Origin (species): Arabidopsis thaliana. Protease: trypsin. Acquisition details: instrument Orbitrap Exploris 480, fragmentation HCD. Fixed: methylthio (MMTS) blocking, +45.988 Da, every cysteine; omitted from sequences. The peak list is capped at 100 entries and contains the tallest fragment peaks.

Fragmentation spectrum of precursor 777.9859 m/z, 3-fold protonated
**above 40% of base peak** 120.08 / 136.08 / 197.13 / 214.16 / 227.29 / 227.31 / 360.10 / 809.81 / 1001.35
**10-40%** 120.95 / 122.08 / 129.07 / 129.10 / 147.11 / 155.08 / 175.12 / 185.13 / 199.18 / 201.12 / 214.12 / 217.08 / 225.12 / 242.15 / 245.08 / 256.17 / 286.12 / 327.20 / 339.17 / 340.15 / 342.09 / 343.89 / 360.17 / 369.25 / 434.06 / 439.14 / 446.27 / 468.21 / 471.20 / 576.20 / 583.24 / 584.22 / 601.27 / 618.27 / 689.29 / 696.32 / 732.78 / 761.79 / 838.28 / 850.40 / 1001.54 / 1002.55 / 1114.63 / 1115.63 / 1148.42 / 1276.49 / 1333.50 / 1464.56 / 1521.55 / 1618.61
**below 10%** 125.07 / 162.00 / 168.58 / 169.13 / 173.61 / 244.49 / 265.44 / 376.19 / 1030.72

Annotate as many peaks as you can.
175.12 is y1, 439.14 is y3, 576.20 is y4, 689.29 is y5, 838.28 is y6, 1001.35 is y7, 1148.42 is y8, 1276.49 is y9, 1333.50 is y10, 1464.56 is y11, 732.78 is y11^2+, 1521.55 is y12, 1618.61 is y13, 809.81 is y13^2+, 242.15 is b2, 225.12 is b2-NH3, 339.17 is b3-H2O, 340.15 is b3-NH3, 468.21 is b4-H2O, 583.24 is b5-H2O, 584.22 is b5-NH3, 696.32 is b6-H2O, 850.40 is b8-H2O, 214.16 is a2, 155.08 is PG internal, 217.08 is DE-CO internal, 245.08 is DE internal, 286.12 is PGM internal, 342.09 is DED-H2O internal, 360.10 is DED internal, 471.20 is PGMGQ internal, 618.27 is PGMGQF internal, 120.08 is imm F, 136.08 is imm Y

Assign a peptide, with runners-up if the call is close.
QLDEDLPGMGQFYCLHCDR [confident, 99%]

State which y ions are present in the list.
y1, y3, y4, y5, y6, y7, y8, y9, y10, y11, y12 and y13.

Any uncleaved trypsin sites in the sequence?
No missed cleavages.

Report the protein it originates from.
Expressed protein (At2g36930, Q9SJL4), residues 47 to 65 (shared; other genes: 3).